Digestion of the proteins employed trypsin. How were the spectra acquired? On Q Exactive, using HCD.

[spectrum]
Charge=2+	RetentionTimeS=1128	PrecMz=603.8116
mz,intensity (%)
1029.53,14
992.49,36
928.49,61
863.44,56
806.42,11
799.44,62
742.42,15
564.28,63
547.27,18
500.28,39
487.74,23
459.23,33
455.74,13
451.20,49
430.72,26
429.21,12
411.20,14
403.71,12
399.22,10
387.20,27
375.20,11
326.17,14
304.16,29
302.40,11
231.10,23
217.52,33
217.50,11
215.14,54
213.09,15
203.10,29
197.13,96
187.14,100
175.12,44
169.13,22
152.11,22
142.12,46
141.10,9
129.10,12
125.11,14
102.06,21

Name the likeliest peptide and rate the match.
LTEGK[GG]IM[Oxidation]ER (99%)

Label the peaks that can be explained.
102.06: imm(E) | 175.12: y1 | 187.14: a2 | 197.13: b2-H2O | 203.10: TE-CO internal | 213.09: TE-H2O internal | 215.14: b2 | 231.10: TE internal | 304.16: y2 | 326.17: b3-H2O | 387.20: y3-CH4SO | 403.71: y5++ | 411.20: EGK[GG]-H2O internal | 429.21: EGK[GG] internal | 451.20: y3 | 487.74: y7-H2O++ | 500.28: y4-CH4SO | 547.27: y8++ | 564.28: y4 | 742.42: y5-CH4SO | 799.44: y6-CH4SO | 806.42: y5 | 863.44: y6 | 928.49: y7-CH4SO | 992.49: y7 | 1029.53: y8-CH4SO